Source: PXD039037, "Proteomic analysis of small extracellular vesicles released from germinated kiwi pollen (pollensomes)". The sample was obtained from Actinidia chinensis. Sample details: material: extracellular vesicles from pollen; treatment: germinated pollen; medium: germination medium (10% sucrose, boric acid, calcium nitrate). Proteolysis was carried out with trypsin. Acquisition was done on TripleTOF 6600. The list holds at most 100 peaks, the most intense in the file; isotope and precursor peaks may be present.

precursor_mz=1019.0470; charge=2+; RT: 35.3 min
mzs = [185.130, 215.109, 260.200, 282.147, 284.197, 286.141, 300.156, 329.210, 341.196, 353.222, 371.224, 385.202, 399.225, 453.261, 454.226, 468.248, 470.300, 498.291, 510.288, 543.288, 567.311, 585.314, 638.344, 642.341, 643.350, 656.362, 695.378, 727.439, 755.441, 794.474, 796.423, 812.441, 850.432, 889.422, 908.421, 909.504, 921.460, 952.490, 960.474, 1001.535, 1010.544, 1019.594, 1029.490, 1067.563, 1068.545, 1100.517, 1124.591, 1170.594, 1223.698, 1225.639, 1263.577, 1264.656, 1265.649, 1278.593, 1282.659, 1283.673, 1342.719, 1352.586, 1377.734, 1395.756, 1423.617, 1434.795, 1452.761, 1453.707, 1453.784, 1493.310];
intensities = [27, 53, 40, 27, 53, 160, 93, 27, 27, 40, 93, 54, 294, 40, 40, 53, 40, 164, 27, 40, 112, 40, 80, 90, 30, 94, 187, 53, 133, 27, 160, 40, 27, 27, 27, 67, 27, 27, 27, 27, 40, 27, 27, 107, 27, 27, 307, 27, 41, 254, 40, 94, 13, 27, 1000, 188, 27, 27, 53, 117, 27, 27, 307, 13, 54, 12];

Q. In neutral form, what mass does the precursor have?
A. Evaluating 2 × (m/z − 1.00728) gives 2036.079 Da.

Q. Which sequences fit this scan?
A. VDALVSGIGTGGTITGAGSYLK
Estimated probability: 0.99
Close rivals: none found

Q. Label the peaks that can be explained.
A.
- y2, 260.200
- y4, 510.288
- y5, 567.311
- y6, 638.344
- y7, 695.378
- y8, 796.423
- y9, 909.504
- y10, 1010.544
- y11, 1067.563
- y12, 1124.591
- y13, 1225.639
- y14, 1282.659
- y15, 1395.756
- y16, 1452.761
- b3, 286.141
- b4, 399.225
- b5, 498.291
- b6, 585.314
- b7, 642.341
- b8, 755.441
- b9, 812.441
- b15, 1342.719
- y14-H2O, 1264.656
- y15-H2O, 1377.734
- b11-H2O, 952.490
- int. ALV, 284.197
- int. DAL, 300.156
- b7 isotope, 643.350
- y14-H2O isotope, 1265.649

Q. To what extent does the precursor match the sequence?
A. The m/z should be 1019.0468 in theory, so the error is +0.2 ppm.

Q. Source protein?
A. Cysteine synthase (CEY00_Acc11027, A0A2R6R1H1), residues 176 to 197; the same sequence is also encoded elsewhere (other genes: 1).

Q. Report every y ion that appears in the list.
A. y2, y4, y5, y6, y7, y8, y9, y10, y11, y12, y13, y14, y15 and y16.